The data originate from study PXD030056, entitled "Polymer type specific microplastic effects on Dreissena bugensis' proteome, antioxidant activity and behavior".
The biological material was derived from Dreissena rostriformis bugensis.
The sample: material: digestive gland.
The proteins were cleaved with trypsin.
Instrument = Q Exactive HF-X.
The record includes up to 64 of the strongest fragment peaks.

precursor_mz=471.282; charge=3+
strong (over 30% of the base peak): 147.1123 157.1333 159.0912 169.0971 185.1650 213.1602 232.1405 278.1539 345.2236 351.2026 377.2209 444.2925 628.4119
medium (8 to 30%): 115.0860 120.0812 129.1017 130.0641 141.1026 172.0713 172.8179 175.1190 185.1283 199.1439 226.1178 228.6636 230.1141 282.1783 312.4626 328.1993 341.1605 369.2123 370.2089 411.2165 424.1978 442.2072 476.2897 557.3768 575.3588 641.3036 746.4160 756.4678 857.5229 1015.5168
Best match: LAPALSLGNVVVMK
How sure: 99%
Other candidates: none
Mods: none; Molecular formula: C64H114N16O17S; Theoretical neutral mass: 1410.8269 Da; Explained intensity: 25%; Bond coverage: 8 of 13
Annotated peaks: 129.1017 (y1-H2O) | 147.1123 (y1) | 157.1333 (a2) | 185.1283 (b2) | 278.1539 (y2) | 282.1783 (b3) | 369.2123 (int PALS) | 370.2089 (int GNVV) | 377.2209 (y3) | 476.2897 (y4) | 575.3588 (y5) | 746.4160 (y7)
Probable co-eluting peptide: LVPGWTQAIVIGR/3 at m/z 470.61, with 175.1190 (y1) | 213.1602 (b2) | 232.1405 (y2) | 345.2236 (y3) | 444.2925 (y4) | 557.3768 (y5) | 628.4119 (y6) | 756.4678 (y7) | 857.5229 (y8)